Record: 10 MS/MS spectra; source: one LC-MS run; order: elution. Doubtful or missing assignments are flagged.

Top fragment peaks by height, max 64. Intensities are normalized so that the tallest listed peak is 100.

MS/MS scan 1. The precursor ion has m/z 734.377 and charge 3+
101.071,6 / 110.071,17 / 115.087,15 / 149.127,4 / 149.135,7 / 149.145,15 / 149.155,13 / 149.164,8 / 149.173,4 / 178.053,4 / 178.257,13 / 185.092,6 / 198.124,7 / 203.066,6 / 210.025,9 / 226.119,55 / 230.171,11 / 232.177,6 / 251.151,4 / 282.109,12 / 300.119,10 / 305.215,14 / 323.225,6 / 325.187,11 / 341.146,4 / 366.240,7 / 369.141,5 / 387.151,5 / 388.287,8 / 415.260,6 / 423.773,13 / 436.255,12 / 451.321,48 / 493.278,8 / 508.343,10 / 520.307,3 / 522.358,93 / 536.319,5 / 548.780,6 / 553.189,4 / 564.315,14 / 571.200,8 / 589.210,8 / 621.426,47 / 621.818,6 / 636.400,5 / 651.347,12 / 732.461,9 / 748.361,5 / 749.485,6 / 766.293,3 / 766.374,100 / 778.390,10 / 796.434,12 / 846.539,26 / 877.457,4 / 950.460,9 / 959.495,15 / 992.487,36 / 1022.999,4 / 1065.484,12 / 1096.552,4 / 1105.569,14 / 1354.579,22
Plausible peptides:
1. (tmtpro)-SQEEVDIHYC(cam)QGK(tmtpro) | 0.99
Peak annotations:
101.071,6 imm. Q / 110.071,17 imm. H / 115.087,15 ? / 149.127,4 ? / 149.135,7 ? / 149.145,15 ? / 149.155,13 ? / 149.164,8 ? / 149.173,4 ? / 178.053,4 ? / 178.257,13 ? / 185.092,6 ? / 198.124,7 ? / 203.066,6 ? / 210.025,9 ? / 226.119,55 ? / 230.171,11 ? / 232.177,6 ? / 251.151,4 ? / 282.109,12 ? / 300.119,10 ? / 305.215,14 tag ion / 323.225,6 ? / 325.187,11 ? / 341.146,4 ? / 366.240,7 ? / 369.141,5 int QEE-H2O / 387.151,5 int QEE / 388.287,8 ? / 415.260,6 ? / 423.773,13 ? / 436.255,12 ? / 451.321,48 y1 / 493.278,8 ? / 508.343,10 y2 / 520.307,3 b2 / 522.358,93 ? / 536.319,5 ? / 548.780,6 y6++ / 553.189,4 ? / 564.315,14 ? / 571.200,8 ? / 589.210,8 ? / 621.426,47 ? / 621.818,6 b8++ / 636.400,5 y3 / 651.347,12 ? / 732.461,9 ? / 748.361,5 ? / 749.485,6 ? / 766.293,3 ? / 766.374,100 ? / 778.390,10 b4 / 796.434,12 y4 / 846.539,26 ? / 877.457,4 b5 / 950.460,9 ? / 959.495,15 y5 / 992.487,36 b6 / 1022.999,4 ? / 1065.484,12 ? / 1096.552,4 y6 / 1105.569,14 b7 / 1354.579,22 ?
Looks chimeric with: (tmtpro)-MGASDPSDSSDPQVAK(tmtpro) (3+, m/z 734.04): b2 493.278, y2 522.358, b3 564.315, y3 621.426, b4 651.347, y4 749.485, b5 766.374, y5 846.539, b7 950.460, b8 1065.484, b11 1354.579

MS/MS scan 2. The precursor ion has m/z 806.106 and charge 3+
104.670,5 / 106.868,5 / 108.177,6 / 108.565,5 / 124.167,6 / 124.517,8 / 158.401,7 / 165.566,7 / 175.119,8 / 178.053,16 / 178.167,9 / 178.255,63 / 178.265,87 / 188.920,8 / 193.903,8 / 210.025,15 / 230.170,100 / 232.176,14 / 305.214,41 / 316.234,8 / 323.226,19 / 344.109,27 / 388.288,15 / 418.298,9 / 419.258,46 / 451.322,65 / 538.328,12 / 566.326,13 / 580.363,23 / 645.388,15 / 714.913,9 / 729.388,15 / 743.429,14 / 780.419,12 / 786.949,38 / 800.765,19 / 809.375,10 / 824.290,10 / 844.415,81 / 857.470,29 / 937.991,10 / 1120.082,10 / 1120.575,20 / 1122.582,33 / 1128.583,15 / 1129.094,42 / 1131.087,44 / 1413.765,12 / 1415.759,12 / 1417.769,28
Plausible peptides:
1. (tmtpro)-NFYDGPEK(tmtpro)NYEK(tmtpro) | 0.99
Peak annotations:
104.670,5 ? / 106.868,5 ? / 108.177,6 ? / 108.565,5 ? / 124.167,6 ? / 124.517,8 ? / 158.401,7 ? / 165.566,7 ? / 175.119,8 ? / 178.053,16 ? / 178.167,9 ? / 178.255,63 ? / 178.265,87 ? / 188.920,8 ? / 193.903,8 ? / 210.025,15 ? / 230.170,100 ? / 232.176,14 ? / 305.214,41 tag ion / 316.234,8 ? / 323.226,19 ? / 344.109,27 ? / 388.288,15 ? / 418.298,9 ? / 419.258,46 b1 / 451.322,65 y1 / 538.328,12 a2 / 566.326,13 b2 / 580.363,23 y2 / 645.388,15 y5++ / 714.913,9 ? / 729.388,15 b3 / 743.429,14 y3 / 780.419,12 b8++ / 786.949,38 y8++ / 800.765,19 ? / 809.375,10 ? / 824.290,10 ? / 844.415,81 b4 / 857.470,29 y4 / 937.991,10 ? / 1120.082,10 ? / 1120.575,20 ? / 1122.582,33 ? / 1128.583,15 ? / 1129.094,42 ? / 1131.087,44 ? / 1413.765,12 ? / 1415.759,12 ? / 1417.769,28 ?

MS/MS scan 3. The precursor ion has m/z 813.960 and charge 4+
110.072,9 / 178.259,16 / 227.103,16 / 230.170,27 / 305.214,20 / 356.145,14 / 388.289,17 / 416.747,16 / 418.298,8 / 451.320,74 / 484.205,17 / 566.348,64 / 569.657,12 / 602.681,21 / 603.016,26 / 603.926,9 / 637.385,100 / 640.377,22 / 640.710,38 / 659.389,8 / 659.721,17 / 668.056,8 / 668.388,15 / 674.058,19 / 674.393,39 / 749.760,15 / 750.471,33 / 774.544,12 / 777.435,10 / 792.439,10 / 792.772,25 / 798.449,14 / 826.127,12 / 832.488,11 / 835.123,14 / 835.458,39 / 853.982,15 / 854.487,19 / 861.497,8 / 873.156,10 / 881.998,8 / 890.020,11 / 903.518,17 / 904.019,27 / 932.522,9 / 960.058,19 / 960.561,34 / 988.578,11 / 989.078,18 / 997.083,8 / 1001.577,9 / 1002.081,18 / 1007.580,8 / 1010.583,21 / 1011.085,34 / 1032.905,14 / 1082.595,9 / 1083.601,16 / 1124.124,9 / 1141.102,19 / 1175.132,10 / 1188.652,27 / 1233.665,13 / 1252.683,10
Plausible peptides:
1. (tmtpro)-RLEEPEESK(tmtpro)VLTPEEQLADK(tmtpro) | 0.99
Peak annotations:
110.072,9 ? / 178.259,16 ? / 227.103,16 int EP / 230.170,27 ? / 305.214,20 tag ion / 356.145,14 int EEP / 388.289,17 ? / 416.747,16 b4++ / 418.298,8 ? / 451.320,74 y1 / 484.205,17 int PEEQ / 566.348,64 y2 / 569.657,12 b9+++ / 602.681,21 b10+++ / 603.016,26 b10+++ M+1 / 603.926,9 ? / 637.385,100 y3 / 640.377,22 b11+++ / 640.710,38 b11+++ M+1 / 659.389,8 ? / 659.721,17 ? / 668.056,8 ? / 668.388,15 ? / 674.058,19 b12+++ / 674.393,39 b12+++ M+1 / 749.760,15 ? / 750.471,33 y4 / 774.544,12 ? / 777.435,10 ? / 792.439,10 b15+++ / 792.772,25 b15+++ M+1 / 798.449,14 ? / 826.127,12 ? / 832.488,11 b4 / 835.123,14 b16+++ / 835.458,39 b16+++ M+1 / 853.982,15 b9++ / 854.487,19 b9++ M+1 / 861.497,8 y5-NH3 / 873.156,10 ? / 881.998,8 ? / 890.020,11 ? / 903.518,17 b10++ / 904.019,27 b10++ M+1 / 932.522,9 ? / 960.058,19 b11++ / 960.561,34 b11++ M+1 / 988.578,11 ? / 989.078,18 ? / 997.083,8 ? / 1001.577,9 b12-H2O++ / 1002.081,18 b12-H2O++ M+1 / 1007.580,8 y6 / 1010.583,21 b12++ / 1011.085,34 b12++ M+1 / 1032.905,14 ? / 1082.595,9 ? / 1083.601,16 ? / 1124.124,9 ? / 1141.102,19 ? / 1175.132,10 ? / 1188.652,27 ? / 1233.665,13 y8 / 1252.683,10 ?

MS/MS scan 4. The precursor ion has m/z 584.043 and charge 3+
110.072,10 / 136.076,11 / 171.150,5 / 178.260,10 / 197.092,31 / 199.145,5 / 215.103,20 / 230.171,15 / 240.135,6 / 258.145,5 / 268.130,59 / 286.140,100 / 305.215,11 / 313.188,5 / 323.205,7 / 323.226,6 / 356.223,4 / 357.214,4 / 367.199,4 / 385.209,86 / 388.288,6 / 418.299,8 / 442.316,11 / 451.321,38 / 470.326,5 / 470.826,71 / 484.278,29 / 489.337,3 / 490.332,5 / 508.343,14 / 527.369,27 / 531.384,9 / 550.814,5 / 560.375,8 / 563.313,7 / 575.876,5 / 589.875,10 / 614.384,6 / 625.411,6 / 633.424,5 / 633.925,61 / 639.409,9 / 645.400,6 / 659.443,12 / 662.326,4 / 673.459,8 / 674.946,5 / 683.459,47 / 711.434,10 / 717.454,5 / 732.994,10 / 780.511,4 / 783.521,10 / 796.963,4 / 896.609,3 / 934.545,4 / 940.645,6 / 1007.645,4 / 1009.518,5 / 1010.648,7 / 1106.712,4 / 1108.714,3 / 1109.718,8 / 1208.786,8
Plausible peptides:
1. (ac)-ATAVVVNIGK(tmtpro)K(tmtpro) | 0.99
Peak annotations:
110.072,10 ? / 136.076,11 ? / 171.150,5 int VV-CO / 178.260,10 ? / 197.092,31 b2-H2O / 199.145,5 int VV / 215.103,20 b2 / 230.171,15 ? / 240.135,6 ? / 258.145,5 a3 / 268.130,59 b3-H2O / 286.140,100 b3 / 305.215,11 tag ion / 313.188,5 int VVN / 323.205,7 ? / 323.226,6 ? / 356.223,4 ? / 357.214,4 a4 / 367.199,4 b4-H2O / 385.209,86 b4 / 388.288,6 ? / 418.299,8 ? / 442.316,11 y2++ / 451.321,38 y1 / 470.326,5 ? / 470.826,71 y3++ / 484.278,29 b5 / 489.337,3 ? / 490.332,5 int GK(tmtpro) / 508.343,14 ? / 527.369,27 y4++ / 531.384,9 ? / 550.814,5 ? / 560.375,8 ? / 563.313,7 ? / 575.876,5 y5-NH3++ / 589.875,10 ? / 614.384,6 ? / 625.411,6 y6-NH3++ / 633.424,5 ? / 633.925,61 y6++ / 639.409,9 ? / 645.400,6 ? / 659.443,12 ? / 662.326,4 ? / 673.459,8 ? / 674.946,5 y7-NH3++ / 683.459,47 y7++ / 711.434,10 ? / 717.454,5 ? / 732.994,10 y8++ / 780.511,4 ? / 783.521,10 ? / 796.963,4 ? / 896.609,3 ? / 934.545,4 ? / 940.645,6 y3 / 1007.645,4 ? / 1009.518,5 ? / 1010.648,7 ? / 1106.712,4 ? / 1108.714,3 ? / 1109.718,8 ? / 1208.786,8 ?

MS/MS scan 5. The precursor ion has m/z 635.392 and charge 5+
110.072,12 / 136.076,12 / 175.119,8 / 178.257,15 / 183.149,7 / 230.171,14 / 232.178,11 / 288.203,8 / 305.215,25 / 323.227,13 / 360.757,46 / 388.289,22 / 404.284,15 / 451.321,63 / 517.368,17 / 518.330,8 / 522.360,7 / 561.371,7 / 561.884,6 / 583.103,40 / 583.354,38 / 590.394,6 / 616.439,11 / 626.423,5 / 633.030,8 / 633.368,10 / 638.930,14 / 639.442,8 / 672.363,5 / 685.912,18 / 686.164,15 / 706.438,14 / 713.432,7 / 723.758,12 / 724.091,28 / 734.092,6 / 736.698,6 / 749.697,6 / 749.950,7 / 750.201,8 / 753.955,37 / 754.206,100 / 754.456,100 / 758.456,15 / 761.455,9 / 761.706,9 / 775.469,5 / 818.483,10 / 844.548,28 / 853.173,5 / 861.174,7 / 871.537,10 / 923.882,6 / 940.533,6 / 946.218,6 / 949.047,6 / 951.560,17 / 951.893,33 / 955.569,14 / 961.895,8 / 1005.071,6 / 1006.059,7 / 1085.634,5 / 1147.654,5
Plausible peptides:
1. (tmtpro)-VLVLDK(tmtpro)PGPPRDLEVSEIRK(tmtpro) | 0.90
Peak annotations:
110.072,12 ? / 136.076,12 ? / 175.119,8 ? / 178.257,15 ? / 183.149,7 ? / 230.171,14 ? / 232.178,11 ? / 288.203,8 ? / 305.215,25 tag ion / 323.227,13 ? / 360.757,46 y3++ / 388.289,22 ? / 404.284,15 b1 / 451.321,63 y1 / 517.368,17 b2 / 518.330,8 y6++ / 522.360,7 ? / 561.371,7 ? / 561.884,6 ? / 583.103,40 ? / 583.354,38 ? / 590.394,6 y2-NH3 / 616.439,11 b3 / 626.423,5 ? / 633.030,8 y14+++ / 633.368,10 y14+++ M+1 / 638.930,14 b6++ / 639.442,8 ? / 672.363,5 ? / 685.912,18 ? / 686.164,15 ? / 706.438,14 ? / 713.432,7 b14+++ / 723.758,12 ? / 724.091,28 ? / 734.092,6 ? / 736.698,6 ? / 749.697,6 ? / 749.950,7 ? / 750.201,8 ? / 753.955,37 ? / 754.206,100 ? / 754.456,100 ? / 758.456,15 ? / 761.455,9 ? / 761.706,9 ? / 775.469,5 b16+++ / 818.483,10 b17+++ / 844.548,28 b5 / 853.173,5 y17+++ / 861.174,7 ? / 871.537,10 ? / 923.882,6 y19+++ / 940.533,6 y14-NH3++ / 946.218,6 ? / 949.047,6 y14++ / 951.560,17 ? / 951.893,33 ? / 955.569,14 ? / 961.895,8 ? / 1005.071,6 ? / 1006.059,7 ? / 1085.634,5 ? / 1147.654,5 ?

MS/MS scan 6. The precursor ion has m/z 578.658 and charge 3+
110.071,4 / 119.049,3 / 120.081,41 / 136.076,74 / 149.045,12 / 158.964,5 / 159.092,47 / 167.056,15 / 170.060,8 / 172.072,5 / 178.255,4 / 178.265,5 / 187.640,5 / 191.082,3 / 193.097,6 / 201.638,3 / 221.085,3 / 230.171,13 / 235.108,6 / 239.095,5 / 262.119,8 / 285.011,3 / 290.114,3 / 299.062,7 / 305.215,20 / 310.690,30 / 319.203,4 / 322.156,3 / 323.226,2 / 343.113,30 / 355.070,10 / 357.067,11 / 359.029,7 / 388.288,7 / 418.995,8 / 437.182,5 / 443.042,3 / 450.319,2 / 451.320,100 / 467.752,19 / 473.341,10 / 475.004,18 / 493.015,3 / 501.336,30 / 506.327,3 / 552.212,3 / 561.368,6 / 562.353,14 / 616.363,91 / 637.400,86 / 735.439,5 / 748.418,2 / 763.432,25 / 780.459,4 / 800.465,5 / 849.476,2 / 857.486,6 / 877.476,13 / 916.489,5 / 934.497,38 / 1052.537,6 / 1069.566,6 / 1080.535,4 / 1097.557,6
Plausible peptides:
1. (tmtpro)-PVDFNGYWK(tmtpro) | 0.99
Peak annotations:
110.071,4 ? / 119.049,3 ? / 120.081,41 imm. F / 136.076,74 imm. Y / 149.045,12 ? / 158.964,5 ? / 159.092,47 imm. W / 167.056,15 ? / 170.060,8 ? / 172.072,5 int NG / 178.255,4 ? / 178.265,5 ? / 187.640,5 ? / 191.082,3 ? / 193.097,6 ? / 201.638,3 ? / 221.085,3 ? / 230.171,13 ? / 235.108,6 ? / 239.095,5 ? / 262.119,8 int FN / 285.011,3 ? / 290.114,3 ? / 299.062,7 ? / 305.215,20 tag ion / 310.690,30 y2-NH3++ / 319.203,4 y2++ / 322.156,3 ? / 323.226,2 ? / 343.113,30 ? / 355.070,10 ? / 357.067,11 ? / 359.029,7 ? / 388.288,7 ? / 418.995,8 ? / 437.182,5 ? / 443.042,3 ? / 450.319,2 ? / 451.320,100 y1 / 467.752,19 ? / 473.341,10 a2 / 475.004,18 ? / 493.015,3 ? / 501.336,30 b2 / 506.327,3 ? / 552.212,3 ? / 561.368,6 ? / 562.353,14 ? / 616.363,91 b3 / 637.400,86 y2 / 735.439,5 a4 / 748.418,2 ? / 763.432,25 b4 / 780.459,4 ? / 800.465,5 y3 / 849.476,2 a5 / 857.486,6 y4 / 877.476,13 b5 / 916.489,5 b6-H2O / 934.497,38 b6 / 1052.537,6 ? / 1069.566,6 a7 / 1080.535,4 b7-NH3 / 1097.557,6 b7

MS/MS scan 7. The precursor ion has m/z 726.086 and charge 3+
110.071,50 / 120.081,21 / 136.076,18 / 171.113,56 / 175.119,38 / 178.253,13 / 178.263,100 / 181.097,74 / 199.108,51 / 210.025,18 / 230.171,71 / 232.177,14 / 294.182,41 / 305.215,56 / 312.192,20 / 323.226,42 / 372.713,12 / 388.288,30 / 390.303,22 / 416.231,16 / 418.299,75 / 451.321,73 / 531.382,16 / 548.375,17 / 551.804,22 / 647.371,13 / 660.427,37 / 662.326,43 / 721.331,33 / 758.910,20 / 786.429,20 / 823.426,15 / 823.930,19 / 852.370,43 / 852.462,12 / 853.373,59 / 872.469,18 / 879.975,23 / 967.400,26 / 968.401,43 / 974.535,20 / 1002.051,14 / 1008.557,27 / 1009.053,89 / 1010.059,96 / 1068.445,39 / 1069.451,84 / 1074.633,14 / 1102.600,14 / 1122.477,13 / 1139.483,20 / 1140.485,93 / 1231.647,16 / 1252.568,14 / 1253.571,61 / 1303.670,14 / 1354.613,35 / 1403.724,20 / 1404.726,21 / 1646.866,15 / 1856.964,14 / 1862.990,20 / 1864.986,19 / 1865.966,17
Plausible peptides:
1. (tmtpro)-LIELTAEYAC(cam)TRK(tmtpro) | 0.99
Peak annotations:
110.071,50 ? / 120.081,21 ? / 136.076,18 imm. Y / 171.113,56 ? / 175.119,38 ? / 178.253,13 ? / 178.263,100 ? / 181.097,74 ? / 199.108,51 ? / 210.025,18 ? / 230.171,71 ? / 232.177,14 ? / 294.182,41 ? / 305.215,56 tag ion / 312.192,20 ? / 323.226,42 ? / 372.713,12 ? / 388.288,30 ? / 390.303,22 a1 / 416.231,16 ? / 418.299,75 b1 / 451.321,73 y1 / 531.382,16 b2 / 548.375,17 ? / 551.804,22 y6++ / 647.371,13 ? / 660.427,37 b3 / 662.326,43 ? / 721.331,33 ? / 758.910,20 y10++ / 786.429,20 ? / 823.426,15 y11++ / 823.930,19 y11++ M+1 / 852.370,43 ? / 852.462,12 ? / 853.373,59 ? / 872.469,18 ? / 879.975,23 y12++ / 967.400,26 ? / 968.401,43 ? / 974.535,20 ? / 1002.051,14 ? / 1008.557,27 ? / 1009.053,89 ? / 1010.059,96 ? / 1068.445,39 ? / 1069.451,84 ? / 1074.633,14 b7 / 1102.600,14 y6 / 1122.477,13 ? / 1139.483,20 ? / 1140.485,93 ? / 1231.647,16 y7 / 1252.568,14 ? / 1253.571,61 ? / 1303.670,14 ? / 1354.613,35 ? / 1403.724,20 y9 / 1404.726,21 y9 M+1 / 1646.866,15 ? / 1856.964,14 ? / 1862.990,20 ? / 1864.986,19 ? / 1865.966,17 ?

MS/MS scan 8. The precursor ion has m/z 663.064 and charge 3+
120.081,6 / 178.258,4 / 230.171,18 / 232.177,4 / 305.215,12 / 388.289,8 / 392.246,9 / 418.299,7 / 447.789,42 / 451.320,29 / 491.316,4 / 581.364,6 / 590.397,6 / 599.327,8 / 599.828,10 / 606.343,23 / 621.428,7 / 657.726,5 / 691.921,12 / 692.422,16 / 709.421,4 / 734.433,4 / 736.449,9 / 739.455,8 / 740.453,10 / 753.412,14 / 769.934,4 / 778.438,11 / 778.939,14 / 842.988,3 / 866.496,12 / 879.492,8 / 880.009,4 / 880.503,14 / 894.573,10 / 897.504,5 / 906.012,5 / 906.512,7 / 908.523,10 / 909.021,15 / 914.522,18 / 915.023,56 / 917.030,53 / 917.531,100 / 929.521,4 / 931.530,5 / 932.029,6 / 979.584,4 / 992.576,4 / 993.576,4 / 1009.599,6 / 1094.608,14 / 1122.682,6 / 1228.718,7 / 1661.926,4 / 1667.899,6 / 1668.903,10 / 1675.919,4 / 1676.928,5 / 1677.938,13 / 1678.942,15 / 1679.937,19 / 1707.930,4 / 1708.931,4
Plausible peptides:
1. (tmtpro)-LYQSTLLQDGLK(tmtpro) | 0.90
Peak annotations:
120.081,6 ? / 178.258,4 ? / 230.171,18 ? / 232.177,4 ? / 305.215,12 tag ion / 388.289,8 ? / 392.246,9 ? / 418.299,7 b1 / 447.789,42 ? / 451.320,29 y1 / 491.316,4 ? / 581.364,6 b2 / 590.397,6 ? / 599.327,8 ? / 599.828,10 ? / 606.343,23 ? / 621.428,7 y3 / 657.726,5 ? / 691.921,12 ? / 692.422,16 ? / 709.421,4 b3 / 734.433,4 ? / 736.449,9 y4 / 739.455,8 ? / 740.453,10 ? / 753.412,14 ? / 769.934,4 ? / 778.438,11 b4-H2O / 778.939,14 ? / 842.988,3 ? / 866.496,12 ? / 879.492,8 b5-H2O / 880.009,4 ? / 880.503,14 ? / 894.573,10 ? / 897.504,5 b5 / 906.012,5 ? / 906.512,7 ? / 908.523,10 ? / 909.021,15 ? / 914.522,18 ? / 915.023,56 ? / 917.030,53 ? / 917.531,100 ? / 929.521,4 ? / 931.530,5 ? / 932.029,6 ? / 979.584,4 ? / 992.576,4 b6-H2O / 993.576,4 b6-H2O M+1 / 1009.599,6 ? / 1094.608,14 ? / 1122.682,6 ? / 1228.718,7 ? / 1661.926,4 ? / 1667.899,6 ? / 1668.903,10 ? / 1675.919,4 ? / 1676.928,5 ? / 1677.938,13 ? / 1678.942,15 ? / 1679.937,19 ? / 1707.930,4 ? / 1708.931,4 ?
Looks chimeric with: (tmtpro)-SVDFLLDSSLRK(tmtpro) (3+, m/z 663.40): b2 491.316, b3 606.343, b4 753.412, b5 866.496, y5 894.573, b6 979.584, y6 1009.599, b7 1094.608, y7 1122.682

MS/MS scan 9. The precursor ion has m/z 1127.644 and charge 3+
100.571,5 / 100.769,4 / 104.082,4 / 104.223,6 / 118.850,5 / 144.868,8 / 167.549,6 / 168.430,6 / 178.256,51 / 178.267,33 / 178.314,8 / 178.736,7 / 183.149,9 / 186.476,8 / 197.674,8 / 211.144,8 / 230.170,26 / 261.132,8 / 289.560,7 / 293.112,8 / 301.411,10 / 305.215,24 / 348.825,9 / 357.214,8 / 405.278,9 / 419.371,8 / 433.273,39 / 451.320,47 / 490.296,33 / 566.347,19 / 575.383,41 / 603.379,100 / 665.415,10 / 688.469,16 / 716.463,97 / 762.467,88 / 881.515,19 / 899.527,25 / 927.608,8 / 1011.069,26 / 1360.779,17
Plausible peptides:
1. (tmtpro)-QGLLPLTFADPSDYNK(tmtpro)IHPVDK(tmtpro) | 0.90
Peak annotations:
100.571,5 ? / 100.769,4 ? / 104.082,4 ? / 104.223,6 ? / 118.850,5 ? / 144.868,8 ? / 167.549,6 ? / 168.430,6 ? / 178.256,51 ? / 178.267,33 ? / 178.314,8 ? / 178.736,7 ? / 183.149,9 int LP-CO / 186.476,8 ? / 197.674,8 ? / 211.144,8 int LP / 230.170,26 ? / 261.132,8 ? / 289.560,7 ? / 293.112,8 ? / 301.411,10 ? / 305.215,24 tag ion / 348.825,9 ? / 357.214,8 ? / 405.278,9 a1 / 419.371,8 ? / 433.273,39 b1 / 451.320,47 y1 / 490.296,33 b2 / 566.347,19 y2 / 575.383,41 a3 / 603.379,100 b3 / 665.415,10 y3 / 688.469,16 a4 / 716.463,97 b4 / 762.467,88 y4 / 881.515,19 y5-H2O / 899.527,25 y5 / 927.608,8 ? / 1011.069,26 y12++ / 1360.779,17 b10

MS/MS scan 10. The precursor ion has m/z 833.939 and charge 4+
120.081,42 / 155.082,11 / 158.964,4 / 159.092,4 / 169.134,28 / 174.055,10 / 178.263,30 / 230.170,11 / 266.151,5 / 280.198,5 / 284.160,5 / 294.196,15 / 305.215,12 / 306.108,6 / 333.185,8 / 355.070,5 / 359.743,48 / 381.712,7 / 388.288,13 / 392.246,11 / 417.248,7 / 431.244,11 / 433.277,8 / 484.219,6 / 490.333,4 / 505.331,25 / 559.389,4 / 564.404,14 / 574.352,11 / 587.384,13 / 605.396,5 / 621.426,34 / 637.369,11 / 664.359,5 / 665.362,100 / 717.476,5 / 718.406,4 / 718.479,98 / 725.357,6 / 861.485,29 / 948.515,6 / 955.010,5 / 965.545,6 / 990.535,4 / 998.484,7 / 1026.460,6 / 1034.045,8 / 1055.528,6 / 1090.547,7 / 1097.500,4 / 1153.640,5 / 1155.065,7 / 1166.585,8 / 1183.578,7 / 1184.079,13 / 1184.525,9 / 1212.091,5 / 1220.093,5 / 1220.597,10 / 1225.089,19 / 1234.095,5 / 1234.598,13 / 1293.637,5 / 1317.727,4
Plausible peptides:
1. (tmtpro)-RPAVPSSM(ox)ASSPSTETFADVEFPLGK(tmtpro) | 0.60
Peak annotations:
120.081,42 imm. F / 155.082,11 ? / 158.964,4 ? / 159.092,4 ? / 169.134,28 ? / 174.055,10 ? / 178.263,30 ? / 230.170,11 ? / 266.151,5 int VPS-H2O / 280.198,5 ? / 284.160,5 int VPS / 294.196,15 ? / 305.215,12 tag ion / 306.108,6 ? / 333.185,8 ? / 355.070,5 ? / 359.743,48 y4++ / 381.712,7 ? / 388.288,13 ? / 392.246,11 ? / 417.248,7 ? / 431.244,11 ? / 433.277,8 y5++ / 484.219,6 ? / 490.333,4 y2-H2O / 505.331,25 ? / 559.389,4 ? / 564.404,14 ? / 574.352,11 ? / 587.384,13 ? / 605.396,5 ? / 621.426,34 y3 / 637.369,11 ? / 664.359,5 ? / 665.362,100 ? / 717.476,5 ? / 718.406,4 ? / 718.479,98 y4 / 725.357,6 ? / 861.485,29 ? / 948.515,6 ? / 955.010,5 ? / 965.545,6 ? / 990.535,4 ? / 998.484,7 ? / 1026.460,6 ? / 1034.045,8 ? / 1055.528,6 ? / 1090.547,7 ? / 1097.500,4 ? / 1153.640,5 ? / 1155.065,7 ? / 1166.585,8 ? / 1183.578,7 ? / 1184.079,13 ? / 1184.525,9 ? / 1212.091,5 ? / 1220.093,5 ? / 1220.597,10 ? / 1225.089,19 ? / 1234.095,5 ? / 1234.598,13 b21++ / 1293.637,5 ? / 1317.727,4 ?

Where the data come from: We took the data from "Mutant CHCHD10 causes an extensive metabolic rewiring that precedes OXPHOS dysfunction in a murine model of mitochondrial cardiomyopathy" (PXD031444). Species sampled: Mus musculus. The enzyme used for digestion was trypsin. Mass spectrometer Orbitrap Fusion Lumos, fragmentation HCD.